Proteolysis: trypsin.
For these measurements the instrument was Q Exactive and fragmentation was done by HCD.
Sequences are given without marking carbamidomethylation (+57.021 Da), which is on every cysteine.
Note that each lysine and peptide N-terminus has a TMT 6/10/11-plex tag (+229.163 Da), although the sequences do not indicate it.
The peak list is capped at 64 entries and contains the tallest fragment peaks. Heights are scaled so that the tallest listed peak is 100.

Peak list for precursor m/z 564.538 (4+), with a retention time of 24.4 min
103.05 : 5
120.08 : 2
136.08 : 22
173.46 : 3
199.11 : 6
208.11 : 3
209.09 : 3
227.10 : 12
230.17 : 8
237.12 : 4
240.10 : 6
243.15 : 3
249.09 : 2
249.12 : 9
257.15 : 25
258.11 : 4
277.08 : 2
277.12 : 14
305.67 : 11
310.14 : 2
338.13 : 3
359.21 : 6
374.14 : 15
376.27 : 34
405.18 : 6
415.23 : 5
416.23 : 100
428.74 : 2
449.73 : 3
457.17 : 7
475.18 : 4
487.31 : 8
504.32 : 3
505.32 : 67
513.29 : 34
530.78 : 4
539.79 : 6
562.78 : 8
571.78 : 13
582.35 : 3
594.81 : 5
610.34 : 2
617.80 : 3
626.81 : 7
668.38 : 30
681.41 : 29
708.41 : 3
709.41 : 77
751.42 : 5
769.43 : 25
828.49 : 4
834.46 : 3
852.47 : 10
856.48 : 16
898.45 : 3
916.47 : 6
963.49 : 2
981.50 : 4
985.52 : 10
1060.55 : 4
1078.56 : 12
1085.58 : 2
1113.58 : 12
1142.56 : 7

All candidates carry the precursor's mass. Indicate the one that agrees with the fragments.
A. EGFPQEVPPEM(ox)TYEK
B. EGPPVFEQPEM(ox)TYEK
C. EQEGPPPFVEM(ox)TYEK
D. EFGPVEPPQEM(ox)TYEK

Choice B (EGPPVFEQPEM(ox)TYEK).

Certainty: firm, 99%
Annotated peaks: y1 376.27, y2 505.32, y3 668.38, y4 769.43, y5 916.47, y7 1142.56, y7^2 571.78, b1 359.21, b2 416.23, b3 513.29, b4 610.34, b5 709.41, b6 856.48, b7 985.52, b8 1113.58, y2-18 487.31, y4-18 751.42, y5-64 852.47, y5-18 898.45, y5-18^2 449.73, y6-64 981.50, y7-64 1078.56, y7-64^2 539.79, y7-18^2 562.78, y8-18^2 626.81, a4 582.35, a5 681.41, a6 828.49, a8 1085.58, internal-PE-28 199.11, internal-PE-18 209.09, internal-PE 227.10, internal-EQ-18 240.10, internal-M(ox)T 249.09, internal-FE-28 249.12, internal-EQ 258.11, internal-EM(ox) 277.08, internal-FE 277.12, internal-PEM(ox) 374.14, internal-FEQ 405.18, internal-PEM(ox)T 475.18, Imm-F 120.08, Imm-Y 136.08, cleaved tag 230.17